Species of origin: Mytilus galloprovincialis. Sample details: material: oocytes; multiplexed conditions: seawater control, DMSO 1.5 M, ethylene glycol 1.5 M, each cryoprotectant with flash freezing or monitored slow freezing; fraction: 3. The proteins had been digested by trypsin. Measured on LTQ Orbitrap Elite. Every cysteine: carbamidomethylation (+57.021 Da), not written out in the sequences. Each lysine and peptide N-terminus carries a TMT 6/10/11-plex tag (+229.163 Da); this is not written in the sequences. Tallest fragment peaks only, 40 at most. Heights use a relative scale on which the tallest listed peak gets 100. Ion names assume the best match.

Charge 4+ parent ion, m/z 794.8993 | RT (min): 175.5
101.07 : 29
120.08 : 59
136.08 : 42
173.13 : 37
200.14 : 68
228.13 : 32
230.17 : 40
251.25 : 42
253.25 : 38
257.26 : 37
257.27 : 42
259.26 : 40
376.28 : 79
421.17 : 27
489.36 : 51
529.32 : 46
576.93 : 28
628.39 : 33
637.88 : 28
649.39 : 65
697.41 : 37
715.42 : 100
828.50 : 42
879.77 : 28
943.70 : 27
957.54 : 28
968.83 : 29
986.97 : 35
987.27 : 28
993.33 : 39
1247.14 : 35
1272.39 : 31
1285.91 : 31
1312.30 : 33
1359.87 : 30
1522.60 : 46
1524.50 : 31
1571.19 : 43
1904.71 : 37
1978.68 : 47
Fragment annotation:
101.07: Q immonium
120.08: F immonium
136.08: Y immonium
230.17: whole tag
376.28: y1
421.17: EQY internal
489.36: y2
529.32: b3
628.39: b4
649.39: y3
697.41: b5-H2O
715.42: b5
828.50: b6
957.54: b7
986.97: y14-NH3²⁺
Top hit: LGEVSLETEQYEQSISDFNECLK (prob. 90%)
Modified residues: only the fixed ones
Molecular formula: C132[13C]8H220N30[15N]2O49S
Monoisotopic mass: 3175.5637 Da
Precursor mass error: +1.4 ppm
Explained intensity: 44%
Backbone bonds with an ion: 8 of 22
Neutral mass: 3175.568 Da
Order not shown by the fragments: L1-E3, T8-E20